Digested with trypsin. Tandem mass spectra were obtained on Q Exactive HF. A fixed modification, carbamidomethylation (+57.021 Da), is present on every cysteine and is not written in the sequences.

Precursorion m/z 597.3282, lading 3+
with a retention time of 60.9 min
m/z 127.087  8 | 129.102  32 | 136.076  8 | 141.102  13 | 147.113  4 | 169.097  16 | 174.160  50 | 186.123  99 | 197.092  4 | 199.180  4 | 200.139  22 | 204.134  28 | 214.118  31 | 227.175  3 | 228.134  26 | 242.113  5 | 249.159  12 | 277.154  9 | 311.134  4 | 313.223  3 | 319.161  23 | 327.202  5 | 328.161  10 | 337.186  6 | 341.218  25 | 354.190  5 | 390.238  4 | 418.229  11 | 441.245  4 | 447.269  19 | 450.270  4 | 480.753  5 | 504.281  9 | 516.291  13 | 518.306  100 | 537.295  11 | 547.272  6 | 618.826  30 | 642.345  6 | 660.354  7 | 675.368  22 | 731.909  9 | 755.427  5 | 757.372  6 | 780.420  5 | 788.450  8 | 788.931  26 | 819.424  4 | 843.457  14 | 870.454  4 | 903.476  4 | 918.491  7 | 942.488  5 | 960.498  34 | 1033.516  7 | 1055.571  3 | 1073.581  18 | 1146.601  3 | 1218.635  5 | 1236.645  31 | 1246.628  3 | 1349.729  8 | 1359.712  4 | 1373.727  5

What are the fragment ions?
  147.113 y1
  204.134 y2
  319.161 y3
  418.229 y4
  547.272 y5
  660.354 y6
  788.450 y7
  903.476 y8
  960.498 y9
  480.753 y9^2
  1073.581 y10
  537.295 y10^2
  1236.645 y11
  618.826 y11^2
  1349.729 y12
  675.368 y12^2
  731.909 y13^2
  788.931 y14^2
  214.118 b2
  328.161 b3
  441.245 b4
  129.102 y1-18
  642.345 y6-18
  942.488 y9-18
  1055.571 y10-18
  1218.635 y11-18
  780.420 y14-17^2
  197.092 b2-17
  311.134 b3-17
  186.123 a2
  199.180 LI-28 internal
  200.139 NL-28 internal
  227.175 LI internal
  228.134 NL internal
  249.159 IY-28 internal
  277.154 IY internal
  327.202 VNL internal
  341.218 NLI internal
  390.238 LIY internal
  504.281 NLIY internal
  136.076 immonium Y

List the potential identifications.
  NVNLIYIGDKLEVN(+0.98)GK (confident, 99%)